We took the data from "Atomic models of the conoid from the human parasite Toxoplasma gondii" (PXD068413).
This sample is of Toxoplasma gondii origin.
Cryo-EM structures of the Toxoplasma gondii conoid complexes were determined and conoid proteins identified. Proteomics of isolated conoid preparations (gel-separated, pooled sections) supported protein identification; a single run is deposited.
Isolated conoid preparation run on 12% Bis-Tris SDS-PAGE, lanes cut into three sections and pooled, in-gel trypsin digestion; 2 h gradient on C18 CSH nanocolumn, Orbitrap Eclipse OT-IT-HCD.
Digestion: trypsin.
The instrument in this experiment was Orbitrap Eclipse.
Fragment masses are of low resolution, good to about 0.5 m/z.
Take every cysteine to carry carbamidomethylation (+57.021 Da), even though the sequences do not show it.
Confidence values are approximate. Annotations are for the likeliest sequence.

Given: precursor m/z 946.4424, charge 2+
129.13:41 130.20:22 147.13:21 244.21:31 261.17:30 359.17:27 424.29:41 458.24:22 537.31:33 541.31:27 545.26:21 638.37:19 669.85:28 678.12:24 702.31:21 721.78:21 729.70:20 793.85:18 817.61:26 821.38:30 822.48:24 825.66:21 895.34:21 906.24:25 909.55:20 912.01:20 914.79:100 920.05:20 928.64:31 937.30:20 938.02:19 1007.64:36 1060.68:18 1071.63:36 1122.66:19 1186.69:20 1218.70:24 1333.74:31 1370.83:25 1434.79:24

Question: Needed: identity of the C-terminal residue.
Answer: The residue is lysine (K).

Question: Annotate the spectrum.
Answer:
147.13  y1 +K
261.17  y2 +N
424.29  y3 +Y
537.31  y4 +L
638.37  y5 +T
1071.63  y9
1186.69  y10 +D
1333.74  y11 +F
1434.79  y12 +T
244.21  b2 +KD
359.17  b3 +D
458.24  b4 +V
821.38  b7 +TFD
129.13  y1-H2O
541.31  b5-H2O
937.30  precursor-H2O^2

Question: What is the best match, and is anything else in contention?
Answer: KDDVTFDGQTM[+15.9949]TLYNK
Assignment confidence: firm

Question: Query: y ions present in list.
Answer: y1, y2, y3, y4, y5, y9, y10, y11 and y12.

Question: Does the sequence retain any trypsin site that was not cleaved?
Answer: Missed after K1; count 1.

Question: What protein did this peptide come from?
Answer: DnaJ protein, putative (TGME49_258390, A0A125YTQ1), residues 331 to 346.

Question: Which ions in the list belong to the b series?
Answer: b2, b3, b4 and b7.